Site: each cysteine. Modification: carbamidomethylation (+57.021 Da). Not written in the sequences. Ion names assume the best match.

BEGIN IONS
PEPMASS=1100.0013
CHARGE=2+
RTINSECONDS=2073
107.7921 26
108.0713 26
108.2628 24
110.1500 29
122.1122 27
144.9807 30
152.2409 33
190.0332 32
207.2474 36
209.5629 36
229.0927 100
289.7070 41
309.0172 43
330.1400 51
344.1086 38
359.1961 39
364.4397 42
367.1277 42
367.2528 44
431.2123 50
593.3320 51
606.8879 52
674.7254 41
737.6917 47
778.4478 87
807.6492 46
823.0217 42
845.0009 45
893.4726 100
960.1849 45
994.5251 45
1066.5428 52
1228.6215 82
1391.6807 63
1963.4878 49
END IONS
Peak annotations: 593.3320 [y(5)], 778.4478 [y(7) +GK], 893.4726 [y(8) +N[Deamidated]], 994.5251 [y(9) +T], 1228.6215 [y(11) +YA], 1391.6807 [y(12) +Y], 229.0927 [b(2) +NN], 330.1400 [b(3) +T]
Call: NNTYDAEYYATN[Deamidated]GKLMTTK
Chance of being right: 90%
Formula: C95H143N23O35S
Calculated monoisotopic mass: 2197.9838 Da
Precursor error: +1.9 ppm
Backbone bonds with an ion: 8 of 18
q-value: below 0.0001
Observed mass: 2197.988 Da
Order taken from the database: Y4-E7, Y9-A10, G13-K14, L15-K19

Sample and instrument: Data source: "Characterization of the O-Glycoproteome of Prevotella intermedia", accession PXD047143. Sample source (organism): Prevotella intermedia ATCC 25611 = DSM 20706. Sample details: strain: ATCC 25611. The peptides result from digestion with trypsin. Spectra from Orbitrap Fusion Lumos.